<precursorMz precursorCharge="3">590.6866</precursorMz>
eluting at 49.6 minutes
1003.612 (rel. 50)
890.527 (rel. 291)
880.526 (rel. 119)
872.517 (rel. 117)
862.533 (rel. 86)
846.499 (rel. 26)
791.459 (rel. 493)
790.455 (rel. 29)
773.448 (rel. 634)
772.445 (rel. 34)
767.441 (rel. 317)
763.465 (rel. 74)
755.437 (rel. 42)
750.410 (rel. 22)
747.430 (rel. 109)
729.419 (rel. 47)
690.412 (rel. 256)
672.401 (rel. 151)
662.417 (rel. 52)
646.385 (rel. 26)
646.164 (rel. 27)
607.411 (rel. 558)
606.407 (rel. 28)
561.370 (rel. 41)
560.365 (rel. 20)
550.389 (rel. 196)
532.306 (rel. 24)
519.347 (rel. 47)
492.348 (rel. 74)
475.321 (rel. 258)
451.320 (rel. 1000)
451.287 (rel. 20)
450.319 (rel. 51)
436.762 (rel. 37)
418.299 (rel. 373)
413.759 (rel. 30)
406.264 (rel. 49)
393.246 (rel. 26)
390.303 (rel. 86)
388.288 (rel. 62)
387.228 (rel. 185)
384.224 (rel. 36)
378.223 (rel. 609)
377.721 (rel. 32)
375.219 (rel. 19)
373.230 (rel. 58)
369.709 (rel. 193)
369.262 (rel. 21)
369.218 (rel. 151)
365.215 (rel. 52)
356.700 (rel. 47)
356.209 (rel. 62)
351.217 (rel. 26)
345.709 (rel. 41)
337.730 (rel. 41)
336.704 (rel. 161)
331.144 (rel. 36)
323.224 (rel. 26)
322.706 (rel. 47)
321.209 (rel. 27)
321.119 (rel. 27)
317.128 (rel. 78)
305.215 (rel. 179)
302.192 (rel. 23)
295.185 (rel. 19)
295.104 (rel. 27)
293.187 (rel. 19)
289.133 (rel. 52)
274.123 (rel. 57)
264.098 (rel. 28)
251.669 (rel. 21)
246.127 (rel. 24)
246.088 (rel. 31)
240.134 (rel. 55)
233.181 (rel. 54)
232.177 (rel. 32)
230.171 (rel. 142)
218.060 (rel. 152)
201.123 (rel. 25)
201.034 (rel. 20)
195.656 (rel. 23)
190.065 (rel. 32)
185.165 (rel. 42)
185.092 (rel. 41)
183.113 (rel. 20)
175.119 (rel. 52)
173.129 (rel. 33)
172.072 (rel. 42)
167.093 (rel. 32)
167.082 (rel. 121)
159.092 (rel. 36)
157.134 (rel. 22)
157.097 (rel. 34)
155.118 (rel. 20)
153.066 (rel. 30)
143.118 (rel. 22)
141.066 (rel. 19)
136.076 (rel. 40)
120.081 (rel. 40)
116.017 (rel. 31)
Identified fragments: 157.097: int(GV) | 172.072: int(GN) | 173.129: int(TV-CO) | 183.113: int(TV-H2O) | 190.065: int(C(cam)G-CO) | 201.123: int(TV) | 218.060: int(C(cam)G) | 246.127: int(IC(cam)-CO) | 274.123: int(IC(cam)) | 305.215: whole tag | 317.128: int(C(cam)GV) | 331.144: int(IC(cam)G) | 384.224: y4++ | 390.303: a1 | 418.299: b1 | 451.320: y1 | 475.321: b2 | 532.306: y7-NH3++ | 550.389: y2 | 561.370: a3 | 607.411: y3 | 662.417: a4 | 672.401: b4-H2O | 690.412: b4 | 750.410: y4-NH3 | 763.465: a5 | 767.441: y4 | 773.448: b5-H2O | 791.459: b5 | 862.533: a6 | 872.517: b6-H2O | 880.526: y5 | 890.527: b6 | 1003.612: b7
Call: (tmtpro)-LGNTTVIC(cam)GVK(tmtpro) - near certain
Mods: a TMTpro tag on the N-terminus, carbamidomethylation on C8 and a TMTpro tag on K11
Formula: C65[13C]14H138N16[15N]4O22S
Matched intensity: 62%
Cleavages seen: 9 of 10
Protein match: Exosome complex component RRP43 (EXOSC8, Q96B26)
Species: Homo sapiens
Precursor neutral mass: 1769.038 Da
Order not shown by the fragments: N3-T4

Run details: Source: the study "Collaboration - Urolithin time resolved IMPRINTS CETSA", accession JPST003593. Sample origin: Homo sapiens. Sample details: strain: HEK293; material: cells; fraction: 18. Proteins were subjected to digestion with trypsin. Recorded with HCD fragmentation (instrument: Q Exactive).